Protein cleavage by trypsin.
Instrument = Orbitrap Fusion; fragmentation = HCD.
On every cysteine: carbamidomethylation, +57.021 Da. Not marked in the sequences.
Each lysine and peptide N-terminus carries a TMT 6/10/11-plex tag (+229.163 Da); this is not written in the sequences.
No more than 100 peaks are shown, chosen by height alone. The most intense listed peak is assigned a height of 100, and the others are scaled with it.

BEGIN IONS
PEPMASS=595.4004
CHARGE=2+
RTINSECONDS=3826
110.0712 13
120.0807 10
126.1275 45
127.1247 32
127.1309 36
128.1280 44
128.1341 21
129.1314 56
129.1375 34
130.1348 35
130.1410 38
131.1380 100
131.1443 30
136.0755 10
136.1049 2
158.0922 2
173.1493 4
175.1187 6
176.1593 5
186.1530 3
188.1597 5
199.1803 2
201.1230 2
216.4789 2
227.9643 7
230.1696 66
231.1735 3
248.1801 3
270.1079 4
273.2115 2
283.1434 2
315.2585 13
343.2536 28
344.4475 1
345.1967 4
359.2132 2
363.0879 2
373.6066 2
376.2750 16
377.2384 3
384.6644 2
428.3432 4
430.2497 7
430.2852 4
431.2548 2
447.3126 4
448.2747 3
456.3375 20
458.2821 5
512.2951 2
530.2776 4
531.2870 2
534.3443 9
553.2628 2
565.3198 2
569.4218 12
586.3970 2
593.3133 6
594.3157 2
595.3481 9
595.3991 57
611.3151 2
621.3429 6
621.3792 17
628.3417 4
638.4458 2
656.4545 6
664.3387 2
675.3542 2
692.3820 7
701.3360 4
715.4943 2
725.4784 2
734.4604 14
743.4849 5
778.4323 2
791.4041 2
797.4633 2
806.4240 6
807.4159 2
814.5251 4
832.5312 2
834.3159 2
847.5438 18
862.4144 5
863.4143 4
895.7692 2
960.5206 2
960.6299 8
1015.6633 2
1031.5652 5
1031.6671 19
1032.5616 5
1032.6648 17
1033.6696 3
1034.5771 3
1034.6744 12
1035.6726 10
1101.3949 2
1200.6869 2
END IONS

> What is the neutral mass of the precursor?
The neutral mass is 1188.786 Da, from (m/z − 1.00728) × 2.

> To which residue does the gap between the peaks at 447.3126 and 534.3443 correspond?
The gap amounts to 87.0317; the matching residue is serine (S) at residue mass 87.0320.

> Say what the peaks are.
376.28 -> y1, 447.31 -> y2, 534.34 -> y3, 621.38 -> y4, 734.46 -> y5, 847.54 -> y6, 343.25 -> b1, 456.34 -> b2, 569.42 -> b3, 656.45 -> b4, 743.48 -> b5, 814.53 -> b6, 430.29 -> y2-17, 638.45 -> b4-18, 725.48 -> b5-18, 315.26 -> a1, 428.34 -> a2, 715.49 -> a5, 586.40 -> p-18^2, 595.40 -> p^2, 230.17 -> cleaved tag, 126.13 -> tag reporter, 127.12 -> tag reporter, 127.13 -> tag reporter, 128.13 -> tag reporter, 128.13 -> tag reporter, 129.13 -> tag reporter, 129.14 -> tag reporter, 130.13 -> tag reporter, 130.14 -> tag reporter, 131.14 -> tag reporter, 131.14 -> tag reporter, 231.17 -> cleaved tag isotope

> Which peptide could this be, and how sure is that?
#1 LLLSSAK, 99%

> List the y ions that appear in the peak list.
y1, y2, y3, y4, y5 and y6.

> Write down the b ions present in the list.
b1, b2, b3, b4, b5 and b6.